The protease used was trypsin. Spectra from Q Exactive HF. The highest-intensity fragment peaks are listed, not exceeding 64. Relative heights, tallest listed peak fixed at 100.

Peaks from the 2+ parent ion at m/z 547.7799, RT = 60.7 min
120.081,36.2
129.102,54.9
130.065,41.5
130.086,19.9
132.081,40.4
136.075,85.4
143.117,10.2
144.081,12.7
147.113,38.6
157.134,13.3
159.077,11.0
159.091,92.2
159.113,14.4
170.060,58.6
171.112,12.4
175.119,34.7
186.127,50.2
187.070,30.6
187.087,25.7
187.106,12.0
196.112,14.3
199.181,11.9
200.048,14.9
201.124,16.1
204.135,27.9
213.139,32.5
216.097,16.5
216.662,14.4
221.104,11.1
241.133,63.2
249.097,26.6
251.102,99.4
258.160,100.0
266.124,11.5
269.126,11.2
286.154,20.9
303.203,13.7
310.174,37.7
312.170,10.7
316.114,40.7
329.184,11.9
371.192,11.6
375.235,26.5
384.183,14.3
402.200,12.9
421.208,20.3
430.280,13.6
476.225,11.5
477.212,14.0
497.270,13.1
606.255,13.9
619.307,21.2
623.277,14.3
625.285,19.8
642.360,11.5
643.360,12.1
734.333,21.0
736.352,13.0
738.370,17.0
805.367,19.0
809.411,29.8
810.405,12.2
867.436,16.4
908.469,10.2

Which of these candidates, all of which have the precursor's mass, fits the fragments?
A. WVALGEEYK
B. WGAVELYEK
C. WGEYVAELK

Choice A, WVALGEEYK. The b and y ion matches total 7 for A, 2 for B and 2 for C.

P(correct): 99%
Annotated peaks:
| m/z | ion |
|---|---|
| 258.160 | a2+ |
| 159.091 | immonium W |
| 136.075 | immonium Y |
| 129.102 | y1-H2O+ |
| 316.114 | GEE internal |
| 147.113 | y1+ |
| 310.174 | y2+ |
| 809.411 | y7+ |
| 286.154 | b2+ |
| 421.208 | y3-H2O+ |
| 130.086 | y1-NH3+ |
| 625.285 | y5+ |
| 738.370 | y6+ |
| 371.192 | ALGE internal |
| 908.469 | y8+ |
Further peaks fit a co-eluting peptide: QHLDELVADEDLSR (3+), giving y1+ 175.119, b2+ 266.124, y3+ 375.235, y5+ 619.307, b5+ 623.277, y6+ 734.333, y7+ 805.367